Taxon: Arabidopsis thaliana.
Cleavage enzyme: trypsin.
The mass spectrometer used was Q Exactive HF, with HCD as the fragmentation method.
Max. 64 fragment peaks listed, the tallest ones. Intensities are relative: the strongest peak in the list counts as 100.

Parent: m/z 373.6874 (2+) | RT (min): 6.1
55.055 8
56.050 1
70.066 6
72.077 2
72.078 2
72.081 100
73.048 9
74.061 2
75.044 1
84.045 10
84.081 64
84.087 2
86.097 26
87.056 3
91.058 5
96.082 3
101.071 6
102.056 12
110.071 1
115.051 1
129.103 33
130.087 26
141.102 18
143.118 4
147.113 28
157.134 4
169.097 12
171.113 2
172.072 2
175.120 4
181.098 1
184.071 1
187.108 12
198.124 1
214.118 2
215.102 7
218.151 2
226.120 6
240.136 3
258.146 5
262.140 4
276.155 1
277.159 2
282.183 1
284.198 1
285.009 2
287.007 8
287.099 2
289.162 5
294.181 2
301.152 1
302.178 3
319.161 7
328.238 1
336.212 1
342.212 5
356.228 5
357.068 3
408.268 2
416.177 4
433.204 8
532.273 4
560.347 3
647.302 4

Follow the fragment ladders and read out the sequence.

The precursor sits at m/z 373.6874 with charge 2+, so the neutral mass is 745.360 Da.

The y-ion series, read from the C-terminus, with a start of 19.018 (water plus a proton):
y1 147.113: +128.095 = K
y2 262.140: +115.027 = D
y3 319.161: +57.021 = G
y4 433.204: +114.043 = N
y5 532.273: +99.069 = V
y6 647.302: +115.029 = D
Gap between the last y ion and the whole peptide (MH+): 99.07 = V

Spectrum assigned to VDVNGDK (calc. 745.361 Da).

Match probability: 99%
What each peak is:
y1 +K	147.11
y2 +D	262.14
y3 +G	319.16
y4 +N	433.20
y5 +V	532.27
y6 +D	647.30
b2 +VD	215.10
y1-H2O	129.10
y1-NH3	130.09
y3-H2O	301.15
y4-NH3	416.18
a2	187.11
internal NGD	287.10
imm(V)	72.08
imm(K-NH3)	84.08
imm(N)	87.06